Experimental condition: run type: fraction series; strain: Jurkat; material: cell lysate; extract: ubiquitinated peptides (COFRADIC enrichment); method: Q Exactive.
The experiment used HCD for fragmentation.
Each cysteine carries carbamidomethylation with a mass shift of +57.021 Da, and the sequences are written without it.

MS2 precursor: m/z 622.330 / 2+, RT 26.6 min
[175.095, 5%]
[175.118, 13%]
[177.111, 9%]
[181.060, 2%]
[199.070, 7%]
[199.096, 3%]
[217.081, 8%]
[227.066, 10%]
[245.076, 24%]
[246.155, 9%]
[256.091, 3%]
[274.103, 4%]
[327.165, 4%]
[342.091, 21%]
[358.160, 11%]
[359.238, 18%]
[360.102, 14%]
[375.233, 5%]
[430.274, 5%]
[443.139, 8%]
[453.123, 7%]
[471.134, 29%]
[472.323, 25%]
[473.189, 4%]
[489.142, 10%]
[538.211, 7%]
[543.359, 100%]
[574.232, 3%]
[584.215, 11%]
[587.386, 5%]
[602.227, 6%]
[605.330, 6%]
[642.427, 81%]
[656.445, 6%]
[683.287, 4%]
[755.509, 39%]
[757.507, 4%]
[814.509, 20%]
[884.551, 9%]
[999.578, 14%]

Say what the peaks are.
175.12 (y1) | 217.08 (a2) | 227.07 (b2-H2O) | 245.08 (b2) | 246.16 (y2) | 342.09 (b3-H2O) | 358.16 (internal DEL) | 359.24 (y3) | 360.10 (b3) | 471.13 (b4-H2O) | 472.32 (y4) | 489.14 (b4) | 543.36 (y5) | 574.23 (a5) | 584.22 (b5-H2O) | 602.23 (b5) | 642.43 (y6) | 683.29 (b6-H2O) | 755.51 (y7) | 884.55 (y8) | 999.58 (y9)

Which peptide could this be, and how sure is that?
  EDDELVAIIAR (prob. 0.99)